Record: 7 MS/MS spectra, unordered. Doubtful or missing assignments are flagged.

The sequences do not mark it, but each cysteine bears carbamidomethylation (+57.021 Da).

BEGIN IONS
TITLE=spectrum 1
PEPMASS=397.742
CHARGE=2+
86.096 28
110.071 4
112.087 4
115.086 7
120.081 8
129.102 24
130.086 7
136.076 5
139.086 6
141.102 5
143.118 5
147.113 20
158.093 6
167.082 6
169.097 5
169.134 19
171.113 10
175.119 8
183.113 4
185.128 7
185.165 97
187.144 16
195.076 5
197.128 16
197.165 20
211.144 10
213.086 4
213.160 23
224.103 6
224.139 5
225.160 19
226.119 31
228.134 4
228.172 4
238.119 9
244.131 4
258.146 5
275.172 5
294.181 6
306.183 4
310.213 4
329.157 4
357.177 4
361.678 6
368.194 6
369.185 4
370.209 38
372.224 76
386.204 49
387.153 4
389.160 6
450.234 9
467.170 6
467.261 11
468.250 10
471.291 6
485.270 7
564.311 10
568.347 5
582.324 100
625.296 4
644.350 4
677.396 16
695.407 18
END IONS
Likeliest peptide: unidentified
Precursor neutral mass: 793.469 Da

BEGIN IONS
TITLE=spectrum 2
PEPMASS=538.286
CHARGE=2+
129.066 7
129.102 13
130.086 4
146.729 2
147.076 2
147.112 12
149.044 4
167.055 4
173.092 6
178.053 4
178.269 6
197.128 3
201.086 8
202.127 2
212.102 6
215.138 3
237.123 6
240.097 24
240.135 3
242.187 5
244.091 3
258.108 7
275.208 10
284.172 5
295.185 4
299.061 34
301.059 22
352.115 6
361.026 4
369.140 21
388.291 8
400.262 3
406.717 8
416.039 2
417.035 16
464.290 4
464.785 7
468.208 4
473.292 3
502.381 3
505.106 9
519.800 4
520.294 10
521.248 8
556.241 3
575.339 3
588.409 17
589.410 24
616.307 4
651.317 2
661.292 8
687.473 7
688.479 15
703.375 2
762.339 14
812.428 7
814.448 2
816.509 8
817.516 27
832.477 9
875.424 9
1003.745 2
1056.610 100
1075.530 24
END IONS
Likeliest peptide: unidentified
Precursor neutral mass: 1074.557 Da

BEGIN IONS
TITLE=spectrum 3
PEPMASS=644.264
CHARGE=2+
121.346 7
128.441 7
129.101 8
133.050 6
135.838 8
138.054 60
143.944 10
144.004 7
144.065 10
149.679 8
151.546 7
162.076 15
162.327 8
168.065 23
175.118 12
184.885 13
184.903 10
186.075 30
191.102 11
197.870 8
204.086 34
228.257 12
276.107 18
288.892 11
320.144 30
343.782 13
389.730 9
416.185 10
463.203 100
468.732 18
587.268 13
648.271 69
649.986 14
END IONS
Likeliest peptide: unknown
Precursor neutral mass: 1286.513 Da

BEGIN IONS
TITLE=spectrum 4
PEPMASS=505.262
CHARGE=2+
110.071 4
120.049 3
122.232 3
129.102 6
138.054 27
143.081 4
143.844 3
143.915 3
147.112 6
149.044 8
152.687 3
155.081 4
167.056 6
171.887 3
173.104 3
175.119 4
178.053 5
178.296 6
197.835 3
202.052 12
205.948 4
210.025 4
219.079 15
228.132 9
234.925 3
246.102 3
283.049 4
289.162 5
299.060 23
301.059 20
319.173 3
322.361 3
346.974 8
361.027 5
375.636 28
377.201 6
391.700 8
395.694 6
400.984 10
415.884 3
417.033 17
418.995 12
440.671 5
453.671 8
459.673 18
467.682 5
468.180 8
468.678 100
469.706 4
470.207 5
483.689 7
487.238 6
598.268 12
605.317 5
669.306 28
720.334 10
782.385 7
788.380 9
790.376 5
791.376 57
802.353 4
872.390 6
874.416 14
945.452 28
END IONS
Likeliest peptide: AGVLAGHDNR (prob. 70%)
Precursor neutral mass: 1008.509 Da
Peak annotations: 175.119: y1, 289.162: y2, 598.268: y5, 669.306: y6, 782.385: y7, 391.700: y7++, 228.132: b3, 110.071: imm H

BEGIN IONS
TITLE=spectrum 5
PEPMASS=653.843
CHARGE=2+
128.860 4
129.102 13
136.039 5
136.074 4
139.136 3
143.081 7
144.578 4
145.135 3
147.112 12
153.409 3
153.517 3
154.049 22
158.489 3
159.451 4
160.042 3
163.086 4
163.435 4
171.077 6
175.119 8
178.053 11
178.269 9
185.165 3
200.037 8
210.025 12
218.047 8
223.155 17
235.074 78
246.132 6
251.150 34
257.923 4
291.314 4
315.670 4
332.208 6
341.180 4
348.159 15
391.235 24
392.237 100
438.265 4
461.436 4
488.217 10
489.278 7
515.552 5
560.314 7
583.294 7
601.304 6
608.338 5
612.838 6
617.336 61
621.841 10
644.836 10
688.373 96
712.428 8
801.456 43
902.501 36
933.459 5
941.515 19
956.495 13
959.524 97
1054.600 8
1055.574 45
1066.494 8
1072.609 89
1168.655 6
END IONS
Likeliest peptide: M(+15.99)SLQLGTAGKER (prob. 40%)
Precursor neutral mass: 1305.671 Da
Peak annotations: 175.119: y1, 489.278: y4, 560.314: y5, 959.524: y9, 1072.609: y10, 235.074: b2, 348.159: b3, 941.515: y9-H2O, 1054.600: y10-H2O, 1055.574: y10-NH3, 171.077: b2-CH4SO, 621.841: prec-CH4SO++, 644.836: prec-H2O++

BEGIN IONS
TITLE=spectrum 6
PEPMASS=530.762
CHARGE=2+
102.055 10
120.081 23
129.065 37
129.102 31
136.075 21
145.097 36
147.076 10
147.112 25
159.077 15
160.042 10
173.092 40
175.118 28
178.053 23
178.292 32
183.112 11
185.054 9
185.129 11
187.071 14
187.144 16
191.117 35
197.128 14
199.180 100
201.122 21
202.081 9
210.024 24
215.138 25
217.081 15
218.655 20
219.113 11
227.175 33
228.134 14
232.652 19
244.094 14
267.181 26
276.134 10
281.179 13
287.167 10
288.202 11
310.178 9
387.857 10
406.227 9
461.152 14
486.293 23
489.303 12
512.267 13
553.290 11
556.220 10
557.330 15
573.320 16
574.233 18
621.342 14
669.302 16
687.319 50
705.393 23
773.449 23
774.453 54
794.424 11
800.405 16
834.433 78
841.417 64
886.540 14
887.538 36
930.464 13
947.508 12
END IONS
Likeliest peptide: unidentified
Precursor neutral mass: 1059.509 Da

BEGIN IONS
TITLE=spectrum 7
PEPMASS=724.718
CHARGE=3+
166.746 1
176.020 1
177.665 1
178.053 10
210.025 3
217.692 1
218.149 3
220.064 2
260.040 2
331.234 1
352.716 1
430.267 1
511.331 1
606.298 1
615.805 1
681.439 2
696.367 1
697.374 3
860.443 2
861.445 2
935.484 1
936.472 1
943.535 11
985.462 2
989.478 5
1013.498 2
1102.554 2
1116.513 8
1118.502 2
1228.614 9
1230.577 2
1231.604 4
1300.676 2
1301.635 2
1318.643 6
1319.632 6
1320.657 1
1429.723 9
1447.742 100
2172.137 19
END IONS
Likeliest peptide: unassigned
Precursor neutral mass: 2171.132 Da

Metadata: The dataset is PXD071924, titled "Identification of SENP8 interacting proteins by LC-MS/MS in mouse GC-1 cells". The sample material stems from Mus musculus. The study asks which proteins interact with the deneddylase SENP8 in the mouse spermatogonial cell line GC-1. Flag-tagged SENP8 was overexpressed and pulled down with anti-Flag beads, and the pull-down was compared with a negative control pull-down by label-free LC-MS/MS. The peptides result from digestion with trypsin. The instrument used was Orbitrap Fusion Lumos. Multiply charged fragments may be listed at their singly charged m/z, since the data were charge-deconvoluted.